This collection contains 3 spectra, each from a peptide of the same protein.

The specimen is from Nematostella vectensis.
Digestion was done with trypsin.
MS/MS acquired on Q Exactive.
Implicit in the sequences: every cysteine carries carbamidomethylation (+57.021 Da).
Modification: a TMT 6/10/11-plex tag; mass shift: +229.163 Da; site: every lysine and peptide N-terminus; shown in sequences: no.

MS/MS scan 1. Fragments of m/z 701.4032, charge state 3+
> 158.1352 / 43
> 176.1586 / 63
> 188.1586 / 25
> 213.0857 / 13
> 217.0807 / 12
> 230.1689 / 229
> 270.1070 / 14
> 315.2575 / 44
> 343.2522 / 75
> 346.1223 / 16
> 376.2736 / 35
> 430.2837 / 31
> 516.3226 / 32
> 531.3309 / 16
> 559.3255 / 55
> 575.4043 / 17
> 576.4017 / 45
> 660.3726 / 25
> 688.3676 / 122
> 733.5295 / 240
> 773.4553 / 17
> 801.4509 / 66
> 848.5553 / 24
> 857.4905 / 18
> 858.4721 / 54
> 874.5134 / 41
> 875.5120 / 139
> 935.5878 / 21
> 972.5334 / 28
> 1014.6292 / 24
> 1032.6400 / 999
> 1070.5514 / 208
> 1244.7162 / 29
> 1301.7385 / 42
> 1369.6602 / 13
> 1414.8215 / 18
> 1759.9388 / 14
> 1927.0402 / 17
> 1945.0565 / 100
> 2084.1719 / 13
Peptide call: LSEELGPDPSDKK
Estimated confidence: 99%
Interpreted peaks: 376.2736: y1, 733.5295: y2, 848.5553: y3, 935.5878: y4, 1032.6400: y5, 1244.7162: y7, 1301.7385: y8, 1414.8215: y9, 1759.9388: y12, 343.2522: b1, 430.2837: b2, 559.3255: b3, 688.3676: b4, 801.4509: b5, 858.4721: b6, 1070.5514: b8, 1369.6602: b11, 1014.6292: y5-H2O, 315.2575: a1, 531.3309: a3, 660.3726: a4, 773.4553: a5, 213.0857: internal PD, 217.0807: internal SE, 270.1070: internal GPD, 346.1223: internal SEE, 230.1689: whole tag

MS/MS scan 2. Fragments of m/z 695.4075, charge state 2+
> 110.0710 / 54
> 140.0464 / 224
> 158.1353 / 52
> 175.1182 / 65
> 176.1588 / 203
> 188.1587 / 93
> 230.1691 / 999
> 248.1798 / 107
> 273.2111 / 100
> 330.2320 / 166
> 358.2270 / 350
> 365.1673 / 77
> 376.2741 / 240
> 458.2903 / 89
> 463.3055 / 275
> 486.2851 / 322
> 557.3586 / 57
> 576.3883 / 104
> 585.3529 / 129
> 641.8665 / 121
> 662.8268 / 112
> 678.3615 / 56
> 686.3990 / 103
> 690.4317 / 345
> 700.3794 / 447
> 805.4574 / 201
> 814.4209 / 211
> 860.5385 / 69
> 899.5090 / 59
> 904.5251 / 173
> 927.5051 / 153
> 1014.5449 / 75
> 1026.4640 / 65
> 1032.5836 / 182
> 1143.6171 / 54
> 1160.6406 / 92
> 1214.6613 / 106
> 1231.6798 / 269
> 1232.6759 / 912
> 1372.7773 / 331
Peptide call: QQVDNLSK
Estimated confidence: 99%
Interpreted peaks: 376.2741: y1, 463.3055: y2, 576.3883: y3, 690.4317: y4, 805.4574: y5, 904.5251: y6, 1032.5836: y7, 358.2270: b1, 486.2851: b2, 585.3529: b3, 700.3794: b4, 814.4209: b5, 927.5051: b6, 1014.5449: b7, 330.2320: a1, 458.2903: a2, 557.3586: a3, 899.5090: a6, 686.3990: precursor-H2O 2+, 230.1691: whole tag

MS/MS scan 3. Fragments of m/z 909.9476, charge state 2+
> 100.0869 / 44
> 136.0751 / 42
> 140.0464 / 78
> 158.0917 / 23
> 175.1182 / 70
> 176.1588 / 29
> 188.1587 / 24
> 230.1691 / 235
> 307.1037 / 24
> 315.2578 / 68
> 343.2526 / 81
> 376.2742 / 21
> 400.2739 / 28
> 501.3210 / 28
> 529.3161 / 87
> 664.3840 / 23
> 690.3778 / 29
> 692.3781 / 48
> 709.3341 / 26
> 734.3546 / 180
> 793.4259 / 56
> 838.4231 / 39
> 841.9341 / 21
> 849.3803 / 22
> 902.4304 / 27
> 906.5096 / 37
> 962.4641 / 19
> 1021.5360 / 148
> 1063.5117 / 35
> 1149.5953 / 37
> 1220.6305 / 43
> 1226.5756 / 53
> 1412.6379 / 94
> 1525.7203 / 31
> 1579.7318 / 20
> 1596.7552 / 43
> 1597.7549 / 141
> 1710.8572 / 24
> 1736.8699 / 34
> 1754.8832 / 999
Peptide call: LGEYTIDQAYGGM(ox)R
Estimated confidence: 99%
Interpreted peaks: 175.1182: y1, 343.2526: b1, 400.2739: b2, 529.3161: b3, 692.3781: b4, 793.4259: b5, 906.5096: b6, 1021.5360: b7, 1149.5953: b8, 1220.6305: b9, 158.0917: y1-NH3, 734.3546: y7-CH4SO, 849.3803: y8-CH4SO, 962.4641: y9-CH4SO, 1063.5117: y10-CH4SO, 1226.5756: y11-CH4SO, 1412.6379: y13-CH4SO, 315.2578: a1, 501.3210: a3, 664.3840: a4, 136.0751: imm Y, 230.1691: whole tag

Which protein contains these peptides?
Citrate synthase (NEMVEDRAFT_v1g82156, A7RI62).

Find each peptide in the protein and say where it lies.
LGEYTIDQAYGGMR (29-42), QQVDNLSK (101-108), LSEELGPDPSDKK (283-295).

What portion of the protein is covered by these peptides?
The peptides cover 35 of the 431 residues, i.e. 8%.